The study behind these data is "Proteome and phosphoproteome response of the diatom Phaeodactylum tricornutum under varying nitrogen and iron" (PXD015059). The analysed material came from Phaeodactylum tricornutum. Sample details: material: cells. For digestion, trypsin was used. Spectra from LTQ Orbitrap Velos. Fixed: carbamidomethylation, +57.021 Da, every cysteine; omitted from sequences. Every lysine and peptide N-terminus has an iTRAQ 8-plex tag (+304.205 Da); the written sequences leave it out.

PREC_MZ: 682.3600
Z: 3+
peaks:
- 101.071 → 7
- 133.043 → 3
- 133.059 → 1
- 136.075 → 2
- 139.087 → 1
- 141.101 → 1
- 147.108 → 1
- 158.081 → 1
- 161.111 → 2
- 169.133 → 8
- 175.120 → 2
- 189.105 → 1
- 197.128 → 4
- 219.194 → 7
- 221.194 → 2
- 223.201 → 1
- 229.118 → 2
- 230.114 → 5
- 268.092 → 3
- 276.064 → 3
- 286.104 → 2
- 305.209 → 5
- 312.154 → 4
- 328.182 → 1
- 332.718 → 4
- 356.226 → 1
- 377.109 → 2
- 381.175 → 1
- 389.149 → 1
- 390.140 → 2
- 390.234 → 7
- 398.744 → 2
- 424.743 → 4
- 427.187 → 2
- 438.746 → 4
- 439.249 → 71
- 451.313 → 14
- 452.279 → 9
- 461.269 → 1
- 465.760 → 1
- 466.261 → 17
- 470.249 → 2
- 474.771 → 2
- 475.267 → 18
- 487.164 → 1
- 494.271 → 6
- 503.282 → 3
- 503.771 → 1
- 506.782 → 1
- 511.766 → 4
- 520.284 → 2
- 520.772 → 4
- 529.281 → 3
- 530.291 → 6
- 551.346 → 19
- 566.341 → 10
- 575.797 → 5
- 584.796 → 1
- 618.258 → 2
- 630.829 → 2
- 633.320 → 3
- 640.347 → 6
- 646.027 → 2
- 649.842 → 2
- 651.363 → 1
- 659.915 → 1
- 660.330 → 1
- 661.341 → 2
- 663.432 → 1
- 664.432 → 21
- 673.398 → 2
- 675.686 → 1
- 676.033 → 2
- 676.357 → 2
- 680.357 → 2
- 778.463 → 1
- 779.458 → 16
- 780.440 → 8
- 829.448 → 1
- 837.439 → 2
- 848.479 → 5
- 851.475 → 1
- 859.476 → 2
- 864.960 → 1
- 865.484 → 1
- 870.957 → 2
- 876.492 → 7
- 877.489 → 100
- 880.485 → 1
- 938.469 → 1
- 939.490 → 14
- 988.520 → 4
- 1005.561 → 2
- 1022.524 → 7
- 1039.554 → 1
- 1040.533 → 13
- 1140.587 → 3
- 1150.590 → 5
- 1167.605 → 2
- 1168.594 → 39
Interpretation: FVIDCTQPVDDK [very strong, 99%]
Modified residues: only the fixed ones
Chemical formula: C76[13C]14H145N21[15N]2O28S
Intensity explained: 69%
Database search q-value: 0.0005
Matched peaks: imm(Q) 101.071, imm(C(cam)) 133.043, int PV-CO 169.133, int PV 197.128, int ID 229.118, int TQ 230.114, int DC 276.064, cleaved tag 305.209, int PVD 312.154, int DCT 377.109, int IDC 389.149, int CTQ 390.140, y5 2+ 439.249, y1 451.313, b1 452.279, y6-H2O 2+ 494.271, y6 2+ 503.282, b2 551.346, y2 566.341, b3 664.432, precursor-H2O 3+ 676.357, b4 779.458, y4 780.440, y5-H2O 859.476, y5 877.489, b5 939.490, y6-NH3 988.520, y6 1005.561, b6-H2O 1022.524, b6 1040.533, b7-H2O 1150.590, b7 1168.594